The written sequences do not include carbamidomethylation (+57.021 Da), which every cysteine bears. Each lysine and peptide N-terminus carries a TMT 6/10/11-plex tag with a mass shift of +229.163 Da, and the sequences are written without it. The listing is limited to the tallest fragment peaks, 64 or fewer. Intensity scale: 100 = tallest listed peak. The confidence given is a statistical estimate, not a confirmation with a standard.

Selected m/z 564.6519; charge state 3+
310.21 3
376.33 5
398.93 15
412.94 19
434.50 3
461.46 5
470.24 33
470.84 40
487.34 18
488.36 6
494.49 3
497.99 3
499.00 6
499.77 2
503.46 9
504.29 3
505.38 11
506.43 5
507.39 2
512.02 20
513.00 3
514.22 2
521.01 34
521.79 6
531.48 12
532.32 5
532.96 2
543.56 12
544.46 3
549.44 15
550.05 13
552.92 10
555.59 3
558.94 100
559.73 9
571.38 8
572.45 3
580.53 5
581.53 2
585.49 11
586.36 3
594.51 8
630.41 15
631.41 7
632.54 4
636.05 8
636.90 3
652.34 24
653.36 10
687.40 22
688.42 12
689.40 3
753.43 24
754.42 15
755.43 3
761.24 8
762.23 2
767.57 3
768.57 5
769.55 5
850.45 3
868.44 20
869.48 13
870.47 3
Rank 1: STLVGHDTFT[+27.9949]K
Posterior probability: 90%
Modified residues: formylation on T10
Elemental formula: C70[13C]8H124N16[15N]2O23
Calculated mass: 1690.9296 Da
Error: +2.5 ppm
Matched intensity: 61%
Bond coverage: 7 of 10
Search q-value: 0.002
Protein's organism: Streptomyces avidinii
Precursor neutral mass: 1690.934 Da
Stretches of unproven order: S1-V4
Peak labels: 376.33 -> y1, 505.38 -> y2, 652.34 -> y3, 753.43 -> y4, 868.44 -> y5, 503.46 -> y6++, 630.41 -> b4, 687.40 -> b5, 412.94 -> b6++, 470.24 -> b7++, 521.01 -> b8++, 594.51 -> b9++, 487.34 -> y2-H2O, 850.45 -> y5-H2O, 512.02 -> b8-H2O++, 585.49 -> b9-H2O++, 558.94 -> precursor-H2O+++, 506.43 -> y2 isotope, 631.41 -> b4 isotope, 653.36 -> y3 isotope, 754.42 -> y4 isotope, 869.48 -> y5 isotope

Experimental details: Sampled organism(s): Homo sapiens. Conditions of this sample: strain: OCI-AML3; material: cells. Peptides were produced with trypsin as the protease. Spectra were acquired by CID fragmentation. Low-resolution MS/MS; allow 0.5 m/z on fragment masses.